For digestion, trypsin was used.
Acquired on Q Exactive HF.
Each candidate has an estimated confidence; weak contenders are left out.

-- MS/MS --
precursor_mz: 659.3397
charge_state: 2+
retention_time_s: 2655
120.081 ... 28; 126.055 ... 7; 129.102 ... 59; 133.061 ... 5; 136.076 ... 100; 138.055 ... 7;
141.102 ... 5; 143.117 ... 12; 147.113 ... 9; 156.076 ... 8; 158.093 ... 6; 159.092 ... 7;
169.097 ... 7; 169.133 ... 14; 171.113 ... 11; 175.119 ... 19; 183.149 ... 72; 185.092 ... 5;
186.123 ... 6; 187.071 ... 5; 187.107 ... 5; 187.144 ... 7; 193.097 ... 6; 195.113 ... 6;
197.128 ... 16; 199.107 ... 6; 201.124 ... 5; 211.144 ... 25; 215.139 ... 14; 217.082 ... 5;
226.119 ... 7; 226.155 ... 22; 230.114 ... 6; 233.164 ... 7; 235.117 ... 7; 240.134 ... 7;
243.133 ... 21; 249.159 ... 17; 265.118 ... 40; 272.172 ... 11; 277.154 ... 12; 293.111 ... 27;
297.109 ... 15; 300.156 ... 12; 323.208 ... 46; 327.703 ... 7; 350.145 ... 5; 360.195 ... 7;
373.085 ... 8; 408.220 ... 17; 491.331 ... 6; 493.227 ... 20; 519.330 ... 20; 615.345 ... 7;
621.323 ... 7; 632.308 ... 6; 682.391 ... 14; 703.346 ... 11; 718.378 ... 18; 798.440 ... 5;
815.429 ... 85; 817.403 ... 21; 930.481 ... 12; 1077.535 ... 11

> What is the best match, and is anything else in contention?
YEPLPPKPVYD
Reliability: 99%

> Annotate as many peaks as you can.
297.109 (y2) | 493.227 (y4) | 621.323 (y5) | 718.378 (y6) | 815.429 (y7) | 408.220 (y7(2+)) | 293.111 (b2) | 265.118 (a2) | 323.208 (internal PPK) | 519.330 (internal PPKPV) | 682.391 (internal PPKPVY) | 136.076 (Imm-Y)

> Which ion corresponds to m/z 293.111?
The ion b2 gives the peak at m/z 293.111; it corresponds to the first 2 residues (YE), charge 1+.